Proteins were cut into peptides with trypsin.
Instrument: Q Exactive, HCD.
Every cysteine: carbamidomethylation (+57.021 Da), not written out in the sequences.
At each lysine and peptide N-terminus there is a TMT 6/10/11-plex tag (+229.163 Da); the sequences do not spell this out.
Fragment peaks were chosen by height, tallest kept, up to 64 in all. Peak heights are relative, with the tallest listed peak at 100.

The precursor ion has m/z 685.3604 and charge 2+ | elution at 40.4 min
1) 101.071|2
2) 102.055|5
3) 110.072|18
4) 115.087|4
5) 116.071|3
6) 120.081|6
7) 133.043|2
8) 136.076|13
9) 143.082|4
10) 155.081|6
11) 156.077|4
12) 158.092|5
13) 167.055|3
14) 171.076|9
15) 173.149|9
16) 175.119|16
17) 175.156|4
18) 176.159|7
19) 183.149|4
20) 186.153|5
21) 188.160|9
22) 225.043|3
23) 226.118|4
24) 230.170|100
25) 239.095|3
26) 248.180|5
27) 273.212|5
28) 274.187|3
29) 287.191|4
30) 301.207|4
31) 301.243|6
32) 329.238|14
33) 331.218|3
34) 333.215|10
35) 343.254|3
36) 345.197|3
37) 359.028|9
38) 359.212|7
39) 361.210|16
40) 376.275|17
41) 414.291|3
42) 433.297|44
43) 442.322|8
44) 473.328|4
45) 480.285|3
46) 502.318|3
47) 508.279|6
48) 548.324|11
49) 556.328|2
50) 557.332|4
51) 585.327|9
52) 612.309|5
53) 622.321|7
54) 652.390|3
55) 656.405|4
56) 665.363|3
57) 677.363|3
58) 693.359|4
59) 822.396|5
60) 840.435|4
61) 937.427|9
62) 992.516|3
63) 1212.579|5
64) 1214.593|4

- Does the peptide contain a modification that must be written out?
  Yep: deamidation on N6.

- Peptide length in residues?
  It contains 8 residues.

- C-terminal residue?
  Lysine [K].

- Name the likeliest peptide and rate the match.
  MFNAEN(+0.98)GK
P(correct): 99%
Could also be: none found

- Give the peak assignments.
  immonium E	102.055
immonium F	120.081
whole tag	230.170
a1	333.215
b1	361.210
y1	376.275
y2	433.297
a2	480.285
b2	508.279
y3	548.324
b3	622.321
a4	665.363
y4	677.363
b4	693.359
b5	822.396
b6	937.427